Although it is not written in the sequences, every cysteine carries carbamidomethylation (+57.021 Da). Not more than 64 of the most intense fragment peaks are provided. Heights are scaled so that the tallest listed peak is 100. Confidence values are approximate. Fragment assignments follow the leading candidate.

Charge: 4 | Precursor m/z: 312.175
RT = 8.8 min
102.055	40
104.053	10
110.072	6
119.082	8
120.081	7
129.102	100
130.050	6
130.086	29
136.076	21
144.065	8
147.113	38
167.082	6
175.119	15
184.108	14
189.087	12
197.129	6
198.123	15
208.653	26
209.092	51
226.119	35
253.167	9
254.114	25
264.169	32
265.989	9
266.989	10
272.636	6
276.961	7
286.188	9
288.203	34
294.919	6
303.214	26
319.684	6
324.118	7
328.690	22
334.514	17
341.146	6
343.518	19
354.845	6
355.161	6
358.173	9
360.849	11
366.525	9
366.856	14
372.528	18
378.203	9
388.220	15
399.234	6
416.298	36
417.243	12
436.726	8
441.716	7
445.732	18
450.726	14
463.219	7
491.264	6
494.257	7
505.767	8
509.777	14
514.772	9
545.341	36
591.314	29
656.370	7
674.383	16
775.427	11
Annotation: 147.113 = y1, 303.214 = y2, 416.298 = y3, 208.653 = y3^2, 545.341 = y4, 674.383 = y5, 775.427 = y6, 388.220 = y6^2, 445.732 = y7^2, 509.777 = y8^2, 378.203 = y9^3, 129.102 = y1-H2O, 130.086 = y1-NH3, 286.188 = y2-NH3, 264.169 = y4-H2O^2, 656.370 = y5-H2O, 328.690 = y5-H2O^2, 436.726 = y7-H2O^2, 358.173 = int(NKD), 399.234 = int(EIR), 102.055 = E immonium
Match: LNKDTEEIRK
Assignment confidence: firm
Molecular formula: C52H92N16O19 | Theoretical neutral mass: 1244.6725 Da | Intensity explained: 48% | Cleavages seen: 9 of 9 | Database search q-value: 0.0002 | Source protein: Apolipoprotein Eb (LOC106605689, A0A1S3RXT3) | Protein positions: 194-203 | Organism: Salmo salar | Measured neutral mass: 1244.671 Da

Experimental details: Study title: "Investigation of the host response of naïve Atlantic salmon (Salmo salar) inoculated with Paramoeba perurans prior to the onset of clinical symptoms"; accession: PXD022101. Organism of origin: Salmo salar. The sample: material: blood serum. Proteins were cut into peptides with trypsin. Instrument and fragmentation method: Q Exactive, HCD.